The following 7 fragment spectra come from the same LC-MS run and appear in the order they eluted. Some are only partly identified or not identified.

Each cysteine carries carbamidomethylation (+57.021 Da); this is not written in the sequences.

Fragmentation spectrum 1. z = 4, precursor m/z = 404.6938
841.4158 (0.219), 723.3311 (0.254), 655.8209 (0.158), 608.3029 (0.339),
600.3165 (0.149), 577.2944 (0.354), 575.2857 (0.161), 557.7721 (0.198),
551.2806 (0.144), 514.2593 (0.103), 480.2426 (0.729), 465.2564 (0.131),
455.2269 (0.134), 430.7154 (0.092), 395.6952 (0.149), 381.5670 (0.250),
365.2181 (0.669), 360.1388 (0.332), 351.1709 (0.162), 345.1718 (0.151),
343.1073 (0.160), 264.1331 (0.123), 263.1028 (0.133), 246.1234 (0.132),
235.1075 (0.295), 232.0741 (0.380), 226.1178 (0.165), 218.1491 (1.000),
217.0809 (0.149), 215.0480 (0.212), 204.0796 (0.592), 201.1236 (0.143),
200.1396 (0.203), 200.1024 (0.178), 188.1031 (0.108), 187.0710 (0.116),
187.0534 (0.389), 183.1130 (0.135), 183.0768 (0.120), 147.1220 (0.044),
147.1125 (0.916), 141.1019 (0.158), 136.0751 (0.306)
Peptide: CAQYKK[GG]DGADFAK
Assignment confidence: uncertain
Runners-up: CAQYK[GG]KDGADFAK (uncertain)
Positional isomers that this scan does not fully resolve.
Precursor neutral mass: 1614.746 Da
Annotated peaks, assuming the first: 136.08 = immonium Y; 147.11 = y1; 183.11 = y3(2+); 187.07 = internal-AD; 200.10 = internal-AQ; 200.14 = y2-H2O; 201.12 = y2-NH3; 204.08 = a2; 218.15 = y2; 232.07 = b2; 235.11 = internal-DF-CO; 263.10 = internal-DF; 343.11 = b3-NH3; 365.22 = y3; 480.24 = y4; 551.28 = y5; 608.30 = y6; 723.33 = y7

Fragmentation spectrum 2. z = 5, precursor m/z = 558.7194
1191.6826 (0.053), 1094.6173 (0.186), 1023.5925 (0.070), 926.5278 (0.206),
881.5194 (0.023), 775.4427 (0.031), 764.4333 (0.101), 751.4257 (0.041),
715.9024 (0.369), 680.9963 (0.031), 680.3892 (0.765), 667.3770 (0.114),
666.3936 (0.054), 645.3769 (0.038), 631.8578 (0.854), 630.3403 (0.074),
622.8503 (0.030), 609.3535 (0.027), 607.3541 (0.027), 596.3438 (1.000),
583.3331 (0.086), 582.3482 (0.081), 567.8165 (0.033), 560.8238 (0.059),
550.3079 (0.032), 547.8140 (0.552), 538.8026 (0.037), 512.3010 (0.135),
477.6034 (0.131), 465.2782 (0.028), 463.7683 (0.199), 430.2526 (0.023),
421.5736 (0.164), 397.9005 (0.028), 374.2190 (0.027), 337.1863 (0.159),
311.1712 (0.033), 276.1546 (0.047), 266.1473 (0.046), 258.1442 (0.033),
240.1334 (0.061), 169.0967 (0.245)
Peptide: K[GG]DVKKPAAAPAPAPAPAPAPAKPKEEK
Assignment confidence: outside chance
Runners-up: KDVKK[GG]PAAAPAPAPAPAPAPAKPKEEK (outside chance); KDVK[GG]KPAAAPAPAPAPAPAPAKPKEEK (outside chance)
Positional isomers that this scan does not fully resolve.
Precursor neutral mass: 2788.561 Da
Annotated peaks, assuming the first: 169.10 = internal-PA; 240.13 = internal-PAA; 258.14 = y2-H2O; 266.15 = internal-PAP; 276.15 = y2; 311.17 = internal-PAAA; 337.19 = internal-APAP; 374.22 = b10(3+); 397.90 = b11(3+); 421.57 = y12(3+); 430.25 = b12(3+); 463.77 = y8(2+); 465.28 = internal-PAPAK; 477.60 = y14(3+); 512.30 = b9(2+); 538.80 = y10-H2O(2+); 547.81 = y10(2+); 560.82 = b10(2+); 583.33 = y11(2+); 596.34 = b11(2+); 622.85 = y12-H2O(2+); 630.34 = y5; 631.86 = y12(2+); 667.38 = y13(2+); 680.39 = b13(2+); 715.90 = y14(2+); 751.43 = y15(2+); 764.43 = b15(2+); 881.52 = b7; 926.53 = y8; 1023.59 = b9; 1094.62 = y10; 1191.68 = b11

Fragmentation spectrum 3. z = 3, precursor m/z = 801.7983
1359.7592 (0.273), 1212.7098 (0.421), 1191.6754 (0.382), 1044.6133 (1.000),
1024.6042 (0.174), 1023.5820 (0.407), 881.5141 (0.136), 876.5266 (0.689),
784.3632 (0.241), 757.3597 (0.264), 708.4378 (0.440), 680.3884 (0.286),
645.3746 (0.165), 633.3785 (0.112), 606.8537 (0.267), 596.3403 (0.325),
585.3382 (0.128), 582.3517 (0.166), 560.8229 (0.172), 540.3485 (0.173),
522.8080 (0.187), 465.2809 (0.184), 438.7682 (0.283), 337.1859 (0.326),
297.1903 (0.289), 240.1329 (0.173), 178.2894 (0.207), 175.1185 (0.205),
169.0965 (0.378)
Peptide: KDVK[GG]KPAAAPAPAPAPAPAPAKPK
Assignment confidence: uncertain
Runners-up: KDVKK[GG]PAAAPAPAPAPAPAPAKPK (outside chance); K[GG]DVKKPAAAPAPAPAPAPAPAKPK (outside chance)
Positional isomers that this scan does not fully resolve.
Precursor neutral mass: 2402.373 Da
Annotated peaks, assuming the first: 169.10 = internal-PA; 240.13 = internal-PAA; 297.19 = internal-KPA; 337.19 = internal-APAP; 438.77 = y9(2+); 465.28 = internal-PAPAK; 522.81 = y11(2+); 540.35 = y5; 560.82 = b10(2+); 585.34 = b4; 596.34 = b11(2+); 606.85 = y13(2+); 680.39 = b13(2+); 708.44 = y7; 876.53 = y9; 881.51 = b7; 1023.58 = b9; 1044.61 = y11; 1191.68 = b11; 1212.71 = y13; 1359.76 = b13

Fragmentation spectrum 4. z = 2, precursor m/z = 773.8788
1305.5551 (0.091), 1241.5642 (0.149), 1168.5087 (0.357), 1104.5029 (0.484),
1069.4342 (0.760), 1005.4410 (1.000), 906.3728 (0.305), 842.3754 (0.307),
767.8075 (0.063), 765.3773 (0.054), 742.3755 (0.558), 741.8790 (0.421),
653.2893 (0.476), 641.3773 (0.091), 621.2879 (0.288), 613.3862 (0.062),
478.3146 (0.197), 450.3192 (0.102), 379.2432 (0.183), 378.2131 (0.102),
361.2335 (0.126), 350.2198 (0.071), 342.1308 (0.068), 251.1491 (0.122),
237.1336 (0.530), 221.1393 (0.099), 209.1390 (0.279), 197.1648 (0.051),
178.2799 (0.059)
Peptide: KIHVYGYSM[Oxidation]GYGR
Assignment confidence: probable
Precursor neutral mass: 1545.743 Da
Residues whose order the peaks leave open: K1-I2, G6-R13
Annotated peaks: 350.22 = internal-IHV; 361.23 = b3-H2O; 379.24 = b3; 450.32 = a4; 478.31 = b4; 621.29 = y11-CH4SO(2+); 641.38 = b5; 653.29 = y11(2+); 741.88 = precursor-CH4SO(2+); 742.38 = precursor-CH4SO(2+)+i; 765.38 = precursor-NH3(2+); 842.38 = y8-CH4SO; 906.37 = y8; 1005.44 = y9-CH4SO; 1069.43 = y9; 1104.50 = y10-CH4SO; 1168.51 = y10; 1241.56 = y11-CH4SO; 1305.56 = y11

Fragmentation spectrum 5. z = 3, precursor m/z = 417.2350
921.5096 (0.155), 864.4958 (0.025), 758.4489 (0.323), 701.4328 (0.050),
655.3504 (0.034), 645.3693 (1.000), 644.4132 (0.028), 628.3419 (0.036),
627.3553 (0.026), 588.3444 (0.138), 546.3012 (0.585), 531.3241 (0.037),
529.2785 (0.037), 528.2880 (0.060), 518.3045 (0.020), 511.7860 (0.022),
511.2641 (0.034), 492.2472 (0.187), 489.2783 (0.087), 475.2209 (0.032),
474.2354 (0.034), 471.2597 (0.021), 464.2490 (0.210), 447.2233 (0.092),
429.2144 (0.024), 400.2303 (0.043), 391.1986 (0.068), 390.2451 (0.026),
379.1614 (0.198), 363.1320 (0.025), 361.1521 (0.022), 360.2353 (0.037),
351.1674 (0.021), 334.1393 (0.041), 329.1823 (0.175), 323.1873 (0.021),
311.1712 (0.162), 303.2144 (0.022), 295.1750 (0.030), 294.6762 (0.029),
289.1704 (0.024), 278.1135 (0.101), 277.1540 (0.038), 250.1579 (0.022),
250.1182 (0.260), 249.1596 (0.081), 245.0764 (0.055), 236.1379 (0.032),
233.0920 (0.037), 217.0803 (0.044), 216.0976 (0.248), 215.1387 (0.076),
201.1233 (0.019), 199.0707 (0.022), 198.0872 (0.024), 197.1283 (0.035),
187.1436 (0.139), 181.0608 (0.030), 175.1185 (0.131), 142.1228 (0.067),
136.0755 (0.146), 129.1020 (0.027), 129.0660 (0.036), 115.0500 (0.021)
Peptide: ITNYIVEK[GG]R
Assignment confidence: secure
Precursor neutral mass: 1248.683 Da
Residues whose order the peaks leave open: I1-T2, E7-K8
Annotated peaks: 136.08 = immonium Y; 175.12 = y1; 187.14 = a2; 197.13 = b2-H2O; 198.09 = internal-TN-H2O; 215.14 = b2; 216.10 = internal-TN; 249.16 = internal-YI-CO; 250.12 = internal-NY-CO; 277.15 = internal-YI; 278.11 = internal-NY; 311.17 = b3-H2O; 323.19 = y4(2+); 329.18 = b3; 361.15 = internal-TNY-H2O; 379.16 = internal-TNY; 391.20 = internal-NYI; 400.23 = y2-NH3; 464.25 = a4; 474.24 = b4-H2O; 475.22 = b4-NH3; 492.25 = b4; 528.29 = y3-H2O; 529.28 = y3-NH3; 546.30 = y3; 627.36 = y4-H2O; 628.34 = y4-NH3; 645.37 = y4; 758.45 = y5; 921.51 = y6

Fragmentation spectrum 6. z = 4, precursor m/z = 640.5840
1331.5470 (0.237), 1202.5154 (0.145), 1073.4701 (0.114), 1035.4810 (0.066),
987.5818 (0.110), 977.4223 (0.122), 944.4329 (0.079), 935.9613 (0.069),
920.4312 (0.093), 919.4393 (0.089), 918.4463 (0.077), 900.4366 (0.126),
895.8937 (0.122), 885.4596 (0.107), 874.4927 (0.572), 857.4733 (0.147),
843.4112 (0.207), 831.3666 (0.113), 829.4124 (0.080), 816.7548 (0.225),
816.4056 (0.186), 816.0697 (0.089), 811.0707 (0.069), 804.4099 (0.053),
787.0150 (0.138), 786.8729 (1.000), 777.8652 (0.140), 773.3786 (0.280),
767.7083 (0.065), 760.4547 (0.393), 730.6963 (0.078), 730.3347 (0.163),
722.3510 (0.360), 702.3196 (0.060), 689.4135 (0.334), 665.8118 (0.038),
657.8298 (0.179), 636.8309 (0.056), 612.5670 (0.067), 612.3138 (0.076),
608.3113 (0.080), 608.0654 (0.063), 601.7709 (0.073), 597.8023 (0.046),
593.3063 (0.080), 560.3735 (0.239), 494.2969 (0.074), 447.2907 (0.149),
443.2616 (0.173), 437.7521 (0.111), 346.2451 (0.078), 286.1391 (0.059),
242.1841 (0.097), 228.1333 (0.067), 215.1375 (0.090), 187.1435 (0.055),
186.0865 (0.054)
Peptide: IKELTERAEDEEEINAELTAKK
Assignment confidence: secure
Precursor neutral mass: 2558.307 Da
Residues whose order the peaks leave open: E3-D10, A20-K22
Annotated peaks: 186.09 = internal-NA; 187.14 = internal-LT-CO; 215.14 = internal-LT; 228.13 = internal-IN; 242.18 = b2; 346.25 = y3; 437.75 = y8(2+); 447.29 = y4; 494.30 = y9(2+); 560.37 = y5; 593.31 = b10(2+); 612.31 = y21(4+); 612.57 = y21(4+)+i; 657.83 = b11(2+); 689.41 = y6; 722.35 = b12(2+); 760.45 = y7; 773.38 = y20(3+); 777.87 = b13-H2O(2+); 786.87 = b13(2+); 816.07 = y21(3+); 816.41 = y21(3+)+i; 843.41 = b14(2+); 857.47 = y8-NH3; 874.49 = y8; 900.44 = b15(2+); 935.96 = b16(2+); 987.58 = y9

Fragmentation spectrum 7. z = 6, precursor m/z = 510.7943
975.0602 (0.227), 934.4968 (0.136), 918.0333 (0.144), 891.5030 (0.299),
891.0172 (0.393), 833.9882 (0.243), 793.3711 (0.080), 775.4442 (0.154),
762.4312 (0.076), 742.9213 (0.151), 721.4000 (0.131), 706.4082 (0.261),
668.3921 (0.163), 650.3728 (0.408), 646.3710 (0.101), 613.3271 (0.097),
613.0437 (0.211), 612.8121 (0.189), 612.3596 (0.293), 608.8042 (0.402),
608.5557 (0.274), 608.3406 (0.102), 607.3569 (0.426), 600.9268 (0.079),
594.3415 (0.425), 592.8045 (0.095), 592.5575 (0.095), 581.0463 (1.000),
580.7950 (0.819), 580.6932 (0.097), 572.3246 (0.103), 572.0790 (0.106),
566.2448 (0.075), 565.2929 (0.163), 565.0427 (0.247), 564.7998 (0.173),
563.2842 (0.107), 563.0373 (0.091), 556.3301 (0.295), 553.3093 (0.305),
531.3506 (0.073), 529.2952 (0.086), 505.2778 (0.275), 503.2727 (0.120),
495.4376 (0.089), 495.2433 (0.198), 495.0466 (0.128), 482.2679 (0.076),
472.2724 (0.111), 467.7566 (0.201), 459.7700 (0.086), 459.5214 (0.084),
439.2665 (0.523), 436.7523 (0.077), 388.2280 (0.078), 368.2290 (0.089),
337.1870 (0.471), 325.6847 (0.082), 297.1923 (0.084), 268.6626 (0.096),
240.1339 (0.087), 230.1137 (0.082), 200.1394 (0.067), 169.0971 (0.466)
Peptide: KPAAAPAPAPAPAPAPAKPK[GG]EEKIDLSAIK
Assignment confidence: uncertain
Runners-up: KPAAAPAPAPAPAPAPAKPKEEK[GG]IDLSAIK (outside chance)
Positional isomers that this scan does not fully resolve.
Precursor neutral mass: 3058.722 Da
Annotated peaks, assuming the first: 240.13 = internal-PAA; 268.66 = b6(2+); 297.19 = b3; 337.19 = internal-APAP; 368.23 = b4; 388.23 = b9(2+); 436.75 = b10(2+); 439.27 = b5; 472.27 = b11(2+); 505.28 = internal-PAPAPA; 531.35 = y5; 594.34 = y15(3+); 607.36 = b7; 646.37 = y6; 650.37 = y17(3+); 706.41 = y19(3+); 742.92 = y12(2+); 762.43 = y21(3+); 775.44 = b9; 891.02 = y15(2+); 975.06 = y17(2+)

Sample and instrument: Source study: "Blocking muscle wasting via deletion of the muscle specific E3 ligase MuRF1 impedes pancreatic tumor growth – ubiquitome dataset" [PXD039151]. The sample was obtained from Mus musculus. The study asks whether the muscle-specific E3 ubiquitin ligase MuRF1 is required for muscle wasting caused by pancreatic cancer. Wild-type and MuRF1 knockout mice received orthotopic KPC pancreatic tumor cells or saline (sham), and tibialis anterior muscles were collected over tumor progression. This dataset covers the ubiquitinome, measured on pooled muscle samples per group. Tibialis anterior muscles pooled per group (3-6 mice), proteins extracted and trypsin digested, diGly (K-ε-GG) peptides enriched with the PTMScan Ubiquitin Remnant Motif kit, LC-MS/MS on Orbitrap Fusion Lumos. The sample: material: tibialis anterior muscle (pooled); extract: diGly (K-ε-GG) ubiquitin remnant peptide enrichment. The protease here was trypsin. Run on Orbitrap Fusion Lumos, fragmented with HCD.